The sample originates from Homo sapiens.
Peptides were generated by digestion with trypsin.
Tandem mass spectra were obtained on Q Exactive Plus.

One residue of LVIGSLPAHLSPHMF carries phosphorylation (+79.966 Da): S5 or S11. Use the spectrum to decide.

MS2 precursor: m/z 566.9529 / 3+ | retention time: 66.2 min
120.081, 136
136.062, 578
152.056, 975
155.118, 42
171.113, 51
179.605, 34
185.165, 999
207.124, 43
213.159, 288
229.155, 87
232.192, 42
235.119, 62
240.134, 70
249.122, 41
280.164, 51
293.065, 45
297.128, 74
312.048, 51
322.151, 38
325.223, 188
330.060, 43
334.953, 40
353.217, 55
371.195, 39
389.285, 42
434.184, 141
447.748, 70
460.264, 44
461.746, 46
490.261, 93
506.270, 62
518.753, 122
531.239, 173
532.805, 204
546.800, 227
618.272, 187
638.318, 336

The modification resides on S5; written in full, LVIGS(ph)LPAHLSPHMF. y9^2 at 518.753 and y5 at 618.272 will fit S5 but will not fit S11.

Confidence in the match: secure, 99%
Ions assigned: {"Imm-F": 120.08, "internal IG": 171.11, "a2": 185.17, "internal PH-CO": 207.12, "b2": 213.16, "internal PH": 235.12, "y2": 297.13, "internal SPH": 322.15, "y3": 434.18, "internal PAHLS": 506.27, "y9^2": 518.75, "y4": 531.24, "y5": 618.27, "y12-H3PO4^2": 638.32}